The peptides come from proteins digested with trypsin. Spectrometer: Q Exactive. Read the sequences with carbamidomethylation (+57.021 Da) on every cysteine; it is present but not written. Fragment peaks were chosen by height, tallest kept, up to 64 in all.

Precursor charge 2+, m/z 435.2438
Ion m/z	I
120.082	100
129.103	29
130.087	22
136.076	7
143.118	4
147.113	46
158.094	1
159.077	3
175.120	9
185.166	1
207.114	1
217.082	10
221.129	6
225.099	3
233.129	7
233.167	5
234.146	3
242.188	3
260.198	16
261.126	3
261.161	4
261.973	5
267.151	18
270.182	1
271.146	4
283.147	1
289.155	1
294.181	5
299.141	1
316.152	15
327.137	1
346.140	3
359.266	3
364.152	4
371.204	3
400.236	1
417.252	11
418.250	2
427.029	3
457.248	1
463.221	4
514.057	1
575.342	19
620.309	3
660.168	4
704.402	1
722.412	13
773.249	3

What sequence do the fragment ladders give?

Precursor at m/z 435.2438 and 2+, hence neutral mass 868.473 Da.

The y series is read from the C-terminus and starts from water plus a proton (19.018):
y1 147.113: +128.095 = K
y2 260.198: +113.085 = L/I
y3 359.266: +99.068 = V
y5 575.342: +216.076 = a gap that fits D + T, or E + S (order open)
y6 722.412: +147.070 = F
Spacing between the final y ion and MH+: 147.07 = F

Putting the steps together: FF<gap 216.076>VLK. This is not a full sequence. Leu and Ile weigh the same, so both are written L.

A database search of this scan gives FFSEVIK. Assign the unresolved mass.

SE accounts for the 216.076 gap (calc. 216.075).
Total: 868.469 Da calculated, 868.473 Da from the precursor.

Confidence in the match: 98%
Fragment matches: 147.113 = y1; 260.198 = y2; 359.266 = y3; 575.342 = y5; 722.412 = y6; 129.103 = y1-H2O; 130.087 = y1-NH3; 242.188 = y2-H2O; 704.402 = y6-H2O; 267.151 = a2; 217.082 = int. SE; 316.152 = int. SEV; 346.140 = int. FSE-H2O; 364.152 = int. FSE; 463.221 = int. FSEV; 120.082 = immonium F